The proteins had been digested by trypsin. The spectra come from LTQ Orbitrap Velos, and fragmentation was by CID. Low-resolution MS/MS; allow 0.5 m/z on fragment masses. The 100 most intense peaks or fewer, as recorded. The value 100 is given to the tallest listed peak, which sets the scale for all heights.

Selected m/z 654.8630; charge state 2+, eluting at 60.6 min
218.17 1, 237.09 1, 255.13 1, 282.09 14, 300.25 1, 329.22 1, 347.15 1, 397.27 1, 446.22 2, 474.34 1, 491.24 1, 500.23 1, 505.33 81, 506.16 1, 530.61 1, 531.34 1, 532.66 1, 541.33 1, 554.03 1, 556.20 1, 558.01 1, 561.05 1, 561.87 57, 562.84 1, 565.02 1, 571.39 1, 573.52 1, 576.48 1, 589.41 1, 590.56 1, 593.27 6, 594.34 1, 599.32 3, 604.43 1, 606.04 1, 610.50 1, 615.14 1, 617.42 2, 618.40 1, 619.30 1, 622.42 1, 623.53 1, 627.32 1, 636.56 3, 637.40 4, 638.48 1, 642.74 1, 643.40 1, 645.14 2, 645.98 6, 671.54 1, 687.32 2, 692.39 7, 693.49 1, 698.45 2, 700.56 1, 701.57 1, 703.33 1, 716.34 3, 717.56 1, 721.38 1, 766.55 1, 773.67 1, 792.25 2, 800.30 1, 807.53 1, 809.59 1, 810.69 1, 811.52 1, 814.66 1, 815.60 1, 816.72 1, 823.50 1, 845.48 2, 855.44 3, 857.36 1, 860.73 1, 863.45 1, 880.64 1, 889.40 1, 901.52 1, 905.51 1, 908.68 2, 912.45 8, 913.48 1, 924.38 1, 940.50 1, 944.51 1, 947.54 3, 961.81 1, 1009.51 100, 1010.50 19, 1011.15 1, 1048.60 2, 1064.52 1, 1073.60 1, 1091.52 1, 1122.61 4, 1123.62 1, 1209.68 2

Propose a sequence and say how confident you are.
VSLPGYVFVEAK, probability 0.99

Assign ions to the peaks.
446.22 is y4; 593.27 is y5; 692.39 is y6; 855.44 is y7; 912.45 is y8; 1009.51 is y9; 505.33 is y9++; 1122.61 is y10; 561.87 is y10++; 1209.68 is y11; 716.34 is b7; 282.09 is b3-H2O; 599.32 is b6-H2O; 645.98 is precursor-H2O++; 594.34 is y5 isotope; 693.49 is y6 isotope; 913.48 is y8 isotope; 1010.50 is y9 isotope; 1123.62 is y10 isotope

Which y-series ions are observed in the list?
y4, y5, y6, y7, y8, y9, y10 and y11.

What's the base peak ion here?
m/z 1009.51: y9, the last 9 residues (PGYVFVEAK), charge 1+.

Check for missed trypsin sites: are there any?
Missed sites: 0.